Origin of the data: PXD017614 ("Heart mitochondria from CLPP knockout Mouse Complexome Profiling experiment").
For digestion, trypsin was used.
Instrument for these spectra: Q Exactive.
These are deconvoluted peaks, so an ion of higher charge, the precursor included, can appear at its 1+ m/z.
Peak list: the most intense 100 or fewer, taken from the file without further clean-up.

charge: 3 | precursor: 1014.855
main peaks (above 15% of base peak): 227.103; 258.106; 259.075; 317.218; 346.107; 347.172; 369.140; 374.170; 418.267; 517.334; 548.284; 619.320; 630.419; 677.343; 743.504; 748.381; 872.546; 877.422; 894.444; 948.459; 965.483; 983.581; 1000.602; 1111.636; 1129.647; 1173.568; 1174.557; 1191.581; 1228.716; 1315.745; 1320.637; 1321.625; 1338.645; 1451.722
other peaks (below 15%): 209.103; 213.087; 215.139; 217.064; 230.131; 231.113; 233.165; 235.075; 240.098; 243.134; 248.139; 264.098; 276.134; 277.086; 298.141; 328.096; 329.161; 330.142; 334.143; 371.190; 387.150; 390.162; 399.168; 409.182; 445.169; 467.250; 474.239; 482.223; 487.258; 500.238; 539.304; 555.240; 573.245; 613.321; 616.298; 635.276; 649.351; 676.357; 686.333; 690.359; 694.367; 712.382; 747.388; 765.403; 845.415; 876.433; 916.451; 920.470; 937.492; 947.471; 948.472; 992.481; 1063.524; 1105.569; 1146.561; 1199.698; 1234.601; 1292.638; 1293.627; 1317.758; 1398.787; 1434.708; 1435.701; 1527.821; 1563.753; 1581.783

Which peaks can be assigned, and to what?
m/z 317.218: y3 +GIK
m/z 418.267: y4 +T
m/z 517.334: y5 +V
m/z 630.419: y6 +L
m/z 743.504: y7 +I
m/z 872.546: y8 +E
m/z 1000.602: y9 +Q
m/z 1129.647: y10 +E
m/z 1228.716: y11 +V
m/z 1315.745: y12 +S
m/z 276.134: b2 +QF
m/z 347.172: b3 +A
m/z 694.367: b6 +PIH
m/z 765.403: b7 +A
m/z 894.444: b8 +E
m/z 965.483: b9 +A
m/z 1191.581: b11 +PE
m/z 1338.645: b12 +F
m/z 1451.722: b13 +I
m/z 983.581: y9-NH3
m/z 1111.636: y10-H2O
m/z 1398.787: y13-CH4SO
m/z 1527.821: y14-CH4SO
m/z 329.161: b3-H2O
m/z 330.142: b3-NH3
m/z 676.357: b6-H2O
m/z 677.343: b6-NH3
m/z 747.388: b7-H2O
m/z 748.381: b7-NH3
m/z 876.433: b8-H2O
m/z 877.422: b8-NH3
m/z 947.471: b9-H2O
m/z 948.459: b9-NH3
m/z 474.239: b9-H2O(2+)
m/z 1173.568: b11-H2O
m/z 1174.557: b11-NH3
m/z 1320.637: b12-H2O
m/z 1321.625: b12-NH3
m/z 1434.708: b13-NH3
m/z 1563.753: b14-NH3
m/z 248.139: a2
m/z 937.492: a9
m/z 209.103: int(HA)
m/z 215.139: int(IE-CO)
m/z 217.064: int(M(+15.99)S-H2O)
m/z 227.103: int(PE)
m/z 235.075: int(M(+15.99)S)
m/z 243.134: int(IE)
m/z 259.075: int(EM(+15.99)-H2O)
m/z 277.086: int(EM(+15.99))
m/z 298.141: int(EAP)
m/z 334.143: int(M(+15.99)SV)
m/z 369.140: int(EQE-H2O)
m/z 371.190: int(QEI)
m/z 374.170: int(PEF)
m/z 387.150: int(EQE)
m/z 409.182: int(HAEA)
m/z 487.258: int(PEFI)
m/z 500.238: int(EQEI)
m/z 548.284: int(PIHAE)
m/z 616.298: int(PEFIE)
m/z 619.320: int(PIHAEA)
m/z 948.472: b9-H2O+i
m/z 1435.701: b13-NH3+i

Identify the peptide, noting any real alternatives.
{"QFAPIHAEAPEFIEM(+15.99)SVEQEILVTGIK": 0.99}

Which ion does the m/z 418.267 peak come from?
m/z 418.267 is labelled y4, which refers to the last 4 residues (TGIK), charge 1+.

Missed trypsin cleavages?
No, none.

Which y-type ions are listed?
y3, y4, y5, y6, y7, y8, y9, y10, y11 and y12.